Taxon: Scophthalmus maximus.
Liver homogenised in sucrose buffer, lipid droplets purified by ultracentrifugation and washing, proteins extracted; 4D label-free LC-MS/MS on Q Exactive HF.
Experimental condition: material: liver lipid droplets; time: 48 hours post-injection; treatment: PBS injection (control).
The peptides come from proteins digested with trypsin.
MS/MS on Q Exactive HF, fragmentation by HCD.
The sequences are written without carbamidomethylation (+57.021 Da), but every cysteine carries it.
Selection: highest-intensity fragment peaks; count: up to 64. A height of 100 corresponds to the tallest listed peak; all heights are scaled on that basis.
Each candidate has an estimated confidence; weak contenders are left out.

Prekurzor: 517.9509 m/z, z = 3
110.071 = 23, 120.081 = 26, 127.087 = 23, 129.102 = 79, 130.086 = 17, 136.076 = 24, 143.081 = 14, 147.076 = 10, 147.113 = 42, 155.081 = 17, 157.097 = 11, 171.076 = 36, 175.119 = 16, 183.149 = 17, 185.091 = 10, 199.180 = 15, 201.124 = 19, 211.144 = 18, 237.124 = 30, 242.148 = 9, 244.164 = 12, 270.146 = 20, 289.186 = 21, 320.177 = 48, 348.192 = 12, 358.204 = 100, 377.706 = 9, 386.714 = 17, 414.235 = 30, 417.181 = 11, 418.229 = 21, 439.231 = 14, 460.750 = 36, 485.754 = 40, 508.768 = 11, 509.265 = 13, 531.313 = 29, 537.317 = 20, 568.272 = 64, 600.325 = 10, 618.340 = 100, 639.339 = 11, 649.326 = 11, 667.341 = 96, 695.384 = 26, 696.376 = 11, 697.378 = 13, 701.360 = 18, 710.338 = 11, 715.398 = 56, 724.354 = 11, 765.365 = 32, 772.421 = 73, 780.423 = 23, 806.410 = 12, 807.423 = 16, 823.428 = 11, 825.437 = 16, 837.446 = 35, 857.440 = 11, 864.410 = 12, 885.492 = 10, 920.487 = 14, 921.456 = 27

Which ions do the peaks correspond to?
110.071 [imm H] | 127.087 [GP-CO internal] | 129.102 [y(1)-H2O] | 130.086 [y(1)-NH3] | 143.081 [AA internal] | 147.113 [y(1)] | 155.081 [GP internal] | 157.097 [PS-CO internal] | 171.076 [b(2)-H2O] | 185.091 [PS internal] | 201.124 [y(2)-NH3] | 289.186 [y(3)] | 358.204 [y(7)(2+)] | 377.706 [y(8)-H2O(2+)] | 386.714 [y(8)(2+)] | 418.229 [y(4)] | 439.231 [b(4)] | 531.313 [y(5)] | 568.272 [b(5)] | 618.340 [y(6)] | 649.326 [b(6)-H2O] | 667.341 [b(6)] | 715.398 [y(7)] | 772.421 [y(8)] | 780.423 [b(7)] | 837.446 [b(8)]

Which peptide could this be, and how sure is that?
* STLHEVLGPSLEAAK | firm, 99%

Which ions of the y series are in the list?
y1, y3, y4, y5, y6, y7 and y8.

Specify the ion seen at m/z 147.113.
At m/z 147.113 the ion is y(1), which denotes the last residue (K), charge 1+.

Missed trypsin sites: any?
Missed cleavages: none.

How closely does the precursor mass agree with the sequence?
Against the calculated m/z of 517.9508, the error is +0.3 ppm.